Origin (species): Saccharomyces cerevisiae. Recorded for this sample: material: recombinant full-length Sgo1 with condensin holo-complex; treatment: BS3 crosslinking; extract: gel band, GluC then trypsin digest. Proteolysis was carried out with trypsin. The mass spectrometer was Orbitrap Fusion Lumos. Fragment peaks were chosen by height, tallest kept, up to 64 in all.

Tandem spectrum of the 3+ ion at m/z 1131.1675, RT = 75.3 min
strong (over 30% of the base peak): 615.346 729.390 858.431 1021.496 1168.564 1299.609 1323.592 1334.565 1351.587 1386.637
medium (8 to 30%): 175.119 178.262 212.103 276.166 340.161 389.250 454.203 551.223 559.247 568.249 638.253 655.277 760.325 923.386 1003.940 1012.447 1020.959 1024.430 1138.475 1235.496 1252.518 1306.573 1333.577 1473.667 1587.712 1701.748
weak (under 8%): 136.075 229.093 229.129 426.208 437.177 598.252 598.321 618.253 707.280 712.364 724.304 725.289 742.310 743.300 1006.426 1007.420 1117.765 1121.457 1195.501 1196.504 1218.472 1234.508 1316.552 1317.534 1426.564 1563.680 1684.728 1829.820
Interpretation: KGGNSDSNYTNGGVPNQNNSSMFYENPEITR
ID confidence: near certain, 99%
Modifications: none
Monoisotopic mass: 3390.4807 Da
Error: -0.0 ppm
Explained intensity: 89%
Bond coverage: 22 of 30
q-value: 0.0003
Protein match: PAB1-binding protein 1 (PBP1, P53297)
Residues: 16-46
Organism: Saccharomyces cerevisiae
Measured neutral mass: 3390.481 Da
Annotated peaks: 136.075 -> imm Y; 175.119 -> y1; 212.103 -> internal-PN; 229.093 -> internal-NN; 276.166 -> y2; 340.161 -> b4-NH3; 389.250 -> y3; 426.208 -> b5-H2O; 454.203 -> internal-PNQN; 559.247 -> b6; 568.249 -> internal-PNQNN; 598.252 -> b12^2+; 598.321 -> y5-NH3; 615.346 -> y5; 618.253 -> b13-NH3^2+; 655.277 -> internal-PNQNNS; 712.364 -> y6-NH3; 729.390 -> y6; 742.310 -> b8-H2O; 743.300 -> b8-NH3; 760.325 -> b8; 858.431 -> y7; 923.386 -> b9; 1006.426 -> b10-H2O; 1012.447 -> y17-NH3^2+; 1020.959 -> y17^2+; 1021.496 -> y8; 1024.430 -> b10; 1121.457 -> b11-NH3; 1138.475 -> b11; 1168.564 -> y9; 1195.501 -> b12; 1196.504 -> b12 isotope; 1234.508 -> b13-H2O; 1235.496 -> b13-NH3; 1252.518 -> b13; 1299.609 -> y10; 1323.592 -> a14; 1333.577 -> b14-H2O; 1334.565 -> b14-NH3; 1351.587 -> b14; 1386.637 -> y11; 1473.667 -> y12; 1587.712 -> y13; 1684.728 -> y14-NH3; 1701.748 -> y14; 1829.820 -> y15